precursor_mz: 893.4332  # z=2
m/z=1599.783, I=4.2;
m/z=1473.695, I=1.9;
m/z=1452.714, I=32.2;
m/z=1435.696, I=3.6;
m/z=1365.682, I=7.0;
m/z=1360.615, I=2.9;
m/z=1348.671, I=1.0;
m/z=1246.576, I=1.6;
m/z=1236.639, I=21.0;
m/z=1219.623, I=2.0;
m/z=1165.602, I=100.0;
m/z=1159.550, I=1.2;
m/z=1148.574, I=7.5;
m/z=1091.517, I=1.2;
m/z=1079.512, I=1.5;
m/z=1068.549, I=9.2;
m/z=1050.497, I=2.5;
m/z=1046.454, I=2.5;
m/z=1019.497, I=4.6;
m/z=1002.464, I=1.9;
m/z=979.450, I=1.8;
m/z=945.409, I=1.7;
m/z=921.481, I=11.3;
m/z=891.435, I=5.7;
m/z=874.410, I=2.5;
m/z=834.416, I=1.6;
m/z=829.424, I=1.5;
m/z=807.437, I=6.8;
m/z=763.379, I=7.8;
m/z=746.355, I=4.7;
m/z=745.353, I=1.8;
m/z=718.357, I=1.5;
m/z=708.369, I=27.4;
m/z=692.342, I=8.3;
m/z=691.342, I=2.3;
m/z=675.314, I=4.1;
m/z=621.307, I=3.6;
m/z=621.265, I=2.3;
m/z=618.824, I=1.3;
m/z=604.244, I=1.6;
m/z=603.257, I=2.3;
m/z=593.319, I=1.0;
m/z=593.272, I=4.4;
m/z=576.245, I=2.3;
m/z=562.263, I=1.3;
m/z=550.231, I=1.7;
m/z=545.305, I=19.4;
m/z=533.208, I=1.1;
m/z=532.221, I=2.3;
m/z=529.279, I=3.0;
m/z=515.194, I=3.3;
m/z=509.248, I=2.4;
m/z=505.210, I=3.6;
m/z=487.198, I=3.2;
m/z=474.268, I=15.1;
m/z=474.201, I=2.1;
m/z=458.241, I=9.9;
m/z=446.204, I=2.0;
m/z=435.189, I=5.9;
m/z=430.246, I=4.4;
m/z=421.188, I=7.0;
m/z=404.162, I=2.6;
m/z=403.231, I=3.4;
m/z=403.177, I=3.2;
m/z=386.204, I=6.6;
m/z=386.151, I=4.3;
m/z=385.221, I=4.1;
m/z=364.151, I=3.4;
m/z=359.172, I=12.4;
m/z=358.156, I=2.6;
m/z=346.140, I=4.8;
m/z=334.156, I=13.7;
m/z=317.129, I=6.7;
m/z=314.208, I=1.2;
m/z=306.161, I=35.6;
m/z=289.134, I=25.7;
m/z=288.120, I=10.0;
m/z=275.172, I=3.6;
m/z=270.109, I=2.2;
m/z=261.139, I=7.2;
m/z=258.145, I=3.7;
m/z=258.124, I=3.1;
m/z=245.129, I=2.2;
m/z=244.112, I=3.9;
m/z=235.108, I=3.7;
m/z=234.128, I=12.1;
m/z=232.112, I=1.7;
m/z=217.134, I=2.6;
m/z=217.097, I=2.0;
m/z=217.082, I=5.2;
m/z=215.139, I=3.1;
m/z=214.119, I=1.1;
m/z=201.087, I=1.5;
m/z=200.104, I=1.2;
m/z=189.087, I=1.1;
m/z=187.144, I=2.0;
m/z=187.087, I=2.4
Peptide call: WFSEAPFNVYAAQQK, very high, 99%
Modifications: none | Formula: C85H116N20O23 | Error: -0.2 ppm | Cleavages seen: 13 of 14 | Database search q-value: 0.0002 | Taxon: Saccharomyces cerevisiae | Precursor neutral mass: 1784.852 Da | Stretches of unproven order: Q14-K15
Peaks accounted for: [(189.087, "int SE-CO"), (200.104, "int AQ"), (201.087, "int EA"), (214.119, "int NV"), (217.082, "int SE"), (217.097, "int FS-H2O"), (217.134, "int PF-CO"), (235.108, "int FS"), (245.129, "int PF"), (258.145, "y2-NH3"), (270.109, "int SEA-H2O"), (275.172, "y2"), (288.120, "int SEA"), (306.161, "a2"), (334.156, "b2"), (346.140, "int FSE-H2O"), (359.172, "int PFN"), (364.151, "int FSE"), (385.221, "y3-H2O"), (386.204, "y3-NH3"), (403.177, "b3-H2O"), (403.231, "y3"), (421.188, "b3"), (435.189, "int FSEA"), (458.241, "int PFNV"), (474.268, "y4"), (532.221, "b4-H2O"), (545.305, "y5"), (550.231, "b4"), (593.272, "a5"), (603.257, "b5-H2O"), (618.824, "y11++"), (621.265, "b5"), (621.307, "int PFNVY"), (691.342, "y6-NH3"), (692.342, "int PFNVYA"), (708.369, "y6"), (807.437, "y7"), (921.481, "y8"), (1068.549, "y9"), (1148.574, "y10-NH3"), (1165.602, "y10"), (1219.623, "y11-NH3"), (1236.639, "y11"), (1365.682, "y12"), (1435.696, "y13-NH3"), (1452.714, "y13"), (1599.783, "y14")]

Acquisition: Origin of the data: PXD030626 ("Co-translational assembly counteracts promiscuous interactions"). The sample material stems from Saccharomyces cerevisiae. Experimental condition: material: affinity pull-down eluate. Enzymatic digestion was performed using trypsin. Spectrometer: Orbitrap Fusion Lumos. The software merged each recognised isotope cluster into one peak at charge 1.